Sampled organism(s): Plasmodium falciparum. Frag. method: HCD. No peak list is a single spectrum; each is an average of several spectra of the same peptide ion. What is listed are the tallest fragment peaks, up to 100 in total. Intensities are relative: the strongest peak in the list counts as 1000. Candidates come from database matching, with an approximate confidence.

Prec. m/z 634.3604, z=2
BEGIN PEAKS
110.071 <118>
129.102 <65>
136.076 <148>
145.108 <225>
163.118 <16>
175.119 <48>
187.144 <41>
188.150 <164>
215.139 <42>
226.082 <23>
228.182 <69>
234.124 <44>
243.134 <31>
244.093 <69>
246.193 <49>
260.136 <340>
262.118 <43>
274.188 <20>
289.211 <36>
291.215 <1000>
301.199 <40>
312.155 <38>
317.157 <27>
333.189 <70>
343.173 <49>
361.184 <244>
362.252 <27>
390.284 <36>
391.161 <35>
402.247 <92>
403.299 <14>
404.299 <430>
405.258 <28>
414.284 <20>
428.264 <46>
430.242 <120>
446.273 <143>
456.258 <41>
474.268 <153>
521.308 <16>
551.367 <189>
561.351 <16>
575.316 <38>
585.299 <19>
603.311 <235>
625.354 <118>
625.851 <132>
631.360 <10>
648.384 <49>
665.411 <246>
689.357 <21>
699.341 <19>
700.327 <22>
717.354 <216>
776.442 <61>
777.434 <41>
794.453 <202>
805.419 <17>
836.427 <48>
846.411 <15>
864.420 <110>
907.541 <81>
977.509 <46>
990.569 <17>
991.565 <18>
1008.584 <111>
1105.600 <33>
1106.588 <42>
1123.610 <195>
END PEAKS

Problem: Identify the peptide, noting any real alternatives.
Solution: [iTRAQ4plex]-DTLENFLK[iTRAQ4plex]
Match probability: 0.99
Close rivals: none found

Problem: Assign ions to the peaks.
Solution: 145.11 = intact tag; 187.14 = int. TL-CO; 215.14 = int. TL; 226.08 = int. EN-H2O; 234.12 = int. NF-CO; 243.13 = int. LE; 244.09 = int. EN; 260.14 = b1; 262.12 = int. NF; 274.19 = y1-NH3; 291.22 = y1; 333.19 = a2; 343.17 = b2-H2O; 361.18 = b2; 391.16 = int. ENF; 404.30 = y2; 446.27 = a3; 456.26 = b3-H2O; 474.27 = b3; 551.37 = y3; 575.32 = a4; 585.30 = b4-H2O; 603.31 = b4; 625.35 = prec-H2O++; 625.85 = prec-NH3++; 648.38 = y4-NH3; 665.41 = y4; 689.36 = a5; 699.34 = b5-H2O; 700.33 = b5-NH3; 717.35 = b5; 776.44 = y5-H2O; 777.43 = y5-H2O isotope; 794.45 = y5; 836.43 = a6; 846.41 = b6-H2O; 864.42 = b6; 907.54 = y6; 977.51 = b7; 990.57 = y7-H2O; 991.57 = y7-NH3; 1008.58 = y7